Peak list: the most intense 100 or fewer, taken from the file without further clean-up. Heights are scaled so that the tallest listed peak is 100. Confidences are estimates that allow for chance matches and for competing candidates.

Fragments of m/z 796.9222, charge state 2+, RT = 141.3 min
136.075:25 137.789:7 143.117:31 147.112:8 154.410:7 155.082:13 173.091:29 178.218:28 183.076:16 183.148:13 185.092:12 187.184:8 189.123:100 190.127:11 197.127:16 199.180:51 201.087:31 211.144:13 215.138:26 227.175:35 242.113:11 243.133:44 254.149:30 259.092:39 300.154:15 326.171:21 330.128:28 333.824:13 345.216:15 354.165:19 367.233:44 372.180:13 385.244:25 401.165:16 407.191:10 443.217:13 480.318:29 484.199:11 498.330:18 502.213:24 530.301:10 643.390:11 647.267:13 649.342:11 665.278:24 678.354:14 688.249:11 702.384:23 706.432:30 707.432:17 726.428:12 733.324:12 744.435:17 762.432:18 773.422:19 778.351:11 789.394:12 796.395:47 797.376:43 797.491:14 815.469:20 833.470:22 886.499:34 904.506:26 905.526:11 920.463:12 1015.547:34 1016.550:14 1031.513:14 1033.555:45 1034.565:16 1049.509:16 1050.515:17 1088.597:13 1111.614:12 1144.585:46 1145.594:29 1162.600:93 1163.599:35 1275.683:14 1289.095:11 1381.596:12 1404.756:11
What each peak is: 189.123 y2 +AV, 227.175 b2 +LL, 385.244 b4 +GT, 498.330 b5 +I, 762.432 b7 +YT, 833.470 b8 +A, 904.506 b9 +A, 1033.555 b10 +E, 1162.600 b11 +E, 1275.683 b12 +I, 300.154 y3-H2O, 367.233 b4-H2O, 480.318 b5-H2O, 643.390 b6-H2O, 744.435 b7-H2O, 815.469 b8-H2O, 886.499 b9-H2O, 1015.547 b10-H2O, 1144.585 b11-H2O, 199.180 a2, 155.082 internal TA-H2O, 173.091 internal TA, 183.076 internal AE-H2O, 197.127 internal TI-H2O, 201.087 internal AE, 215.138 internal TI, 243.133 internal EI, 259.092 internal EE, 330.128 internal AEE, 401.165 internal AAEE, 407.191 internal YTAA, 136.075 Y immonium, 190.127 y2 isotope, 1016.550 b10-H2O isotope, 1034.565 b10 isotope, 1145.594 b11-H2O isotope, 1163.599 b11 isotope
Possible sequences:
- LLGTIYTAAEEIEAV: 99%
Modified residues: none; Chemical formula: C72H117N15O25; Theoretical neutral mass: 1591.8345 Da; Explained intensity: 59%; Bonds covered: 10 of 14; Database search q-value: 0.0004; Specificity: one end was not made by the enzyme; Order taken from the database: G3-T4, Y6-T7, A14-V15

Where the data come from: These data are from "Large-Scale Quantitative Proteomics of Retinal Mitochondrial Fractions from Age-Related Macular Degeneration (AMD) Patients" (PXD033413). organism=Homo sapiens. Sample details: material: retinal pigment epithelium, organelle-enriched fraction; clinical group: early AMD (Minnesota Grading System stage 2). The digesting enzyme was trypsin. Spectra were acquired on Orbitrap Fusion Lumos.